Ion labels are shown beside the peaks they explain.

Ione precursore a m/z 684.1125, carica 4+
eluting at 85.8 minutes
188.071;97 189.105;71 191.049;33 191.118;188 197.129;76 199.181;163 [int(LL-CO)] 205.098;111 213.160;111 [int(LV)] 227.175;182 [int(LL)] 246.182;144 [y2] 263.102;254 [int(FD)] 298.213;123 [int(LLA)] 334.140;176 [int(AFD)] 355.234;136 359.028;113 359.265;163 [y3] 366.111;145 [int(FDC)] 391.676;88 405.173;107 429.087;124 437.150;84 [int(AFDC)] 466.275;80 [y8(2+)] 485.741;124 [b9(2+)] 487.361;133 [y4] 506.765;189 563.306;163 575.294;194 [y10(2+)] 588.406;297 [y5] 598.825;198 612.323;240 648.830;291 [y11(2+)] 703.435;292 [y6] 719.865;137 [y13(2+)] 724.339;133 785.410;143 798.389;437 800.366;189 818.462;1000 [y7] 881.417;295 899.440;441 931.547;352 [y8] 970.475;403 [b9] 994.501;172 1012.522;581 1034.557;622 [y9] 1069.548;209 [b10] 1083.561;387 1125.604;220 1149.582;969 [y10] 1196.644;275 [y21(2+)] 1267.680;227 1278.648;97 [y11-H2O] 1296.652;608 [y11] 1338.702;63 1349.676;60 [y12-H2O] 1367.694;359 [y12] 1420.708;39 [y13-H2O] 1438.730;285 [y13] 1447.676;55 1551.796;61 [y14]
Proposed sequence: VANGQYSHLVLLAAFDCIDDTKLVK [99%]
PTMs: none
Calculated monoisotopic mass: 2732.4207 Da
Precursor error: +0.1 ppm
Matched intensity: 62%
Bonds covered: 16 of 24
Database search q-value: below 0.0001
Precursor neutral mass: 2732.421 Da
Stretches of unproven order: V1-G4, Q5-L9, V24-K25

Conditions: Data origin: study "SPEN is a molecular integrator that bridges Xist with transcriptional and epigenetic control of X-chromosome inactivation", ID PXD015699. The sample analysed here came from Mus musculus. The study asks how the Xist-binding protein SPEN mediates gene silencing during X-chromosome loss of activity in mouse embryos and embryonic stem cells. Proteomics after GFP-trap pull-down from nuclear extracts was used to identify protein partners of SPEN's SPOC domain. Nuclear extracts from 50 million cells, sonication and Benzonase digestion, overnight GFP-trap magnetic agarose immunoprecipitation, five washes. Recorded for this sample: material: nuclear extract; extract: GFP-trap immunoprecipitate. Digestion enzyme: trypsin. The fragmentation method was HCD, and the measurements were made on Q Exactive HF-X.